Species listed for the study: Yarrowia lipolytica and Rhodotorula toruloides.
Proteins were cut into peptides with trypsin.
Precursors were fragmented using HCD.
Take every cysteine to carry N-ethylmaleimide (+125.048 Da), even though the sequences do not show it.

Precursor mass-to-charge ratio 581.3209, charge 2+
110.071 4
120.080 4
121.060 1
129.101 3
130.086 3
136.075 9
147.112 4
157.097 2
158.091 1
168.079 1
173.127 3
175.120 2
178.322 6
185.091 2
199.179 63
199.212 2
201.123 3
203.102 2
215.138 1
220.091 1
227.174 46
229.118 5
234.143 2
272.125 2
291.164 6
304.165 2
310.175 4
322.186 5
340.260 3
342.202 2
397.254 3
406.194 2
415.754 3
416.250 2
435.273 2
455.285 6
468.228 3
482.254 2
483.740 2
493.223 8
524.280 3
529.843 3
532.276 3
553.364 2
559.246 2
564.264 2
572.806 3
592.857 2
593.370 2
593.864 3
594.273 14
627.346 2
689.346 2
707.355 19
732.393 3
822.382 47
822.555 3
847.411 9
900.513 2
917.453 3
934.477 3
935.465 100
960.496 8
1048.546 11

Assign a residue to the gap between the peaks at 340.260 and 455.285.
Taking the difference yields 115.025, in agreement with aspartate (D), residue mass 115.027.

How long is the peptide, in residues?
Residues: 11.

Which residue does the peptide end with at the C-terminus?
Lysine, symbol K.

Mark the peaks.
147.112  y(1)+
234.143  y(2)+
291.164  y(3)+
406.194  y(4)+
493.223  y(5)+
594.273  y(6)+
707.355  y(7)+
822.382  y(8)+
935.465  y(9)+
468.228  y(9)++
1048.546  y(10)+
227.174  b(2)+
340.260  b(3)+
455.285  b(4)+
129.101  y(1)-H2O+
130.086  y(1)-NH3+
689.346  y(7)-H2O+
917.453  y(9)-H2O+
199.179  a(2)+
572.806  parent-NH3++
201.123  internal-LD-CO
215.138  internal-LT
229.118  internal-LD
342.202  internal-LLD

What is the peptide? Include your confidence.
LLLDLTSDGSK
Confidence in the match: 99%

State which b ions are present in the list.
b2, b3 and b4.

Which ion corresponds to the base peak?
The peak at m/z 935.465 is assigned to y(9)+, which represents the last 9 residues (LDLTSDGSK), charge 1+.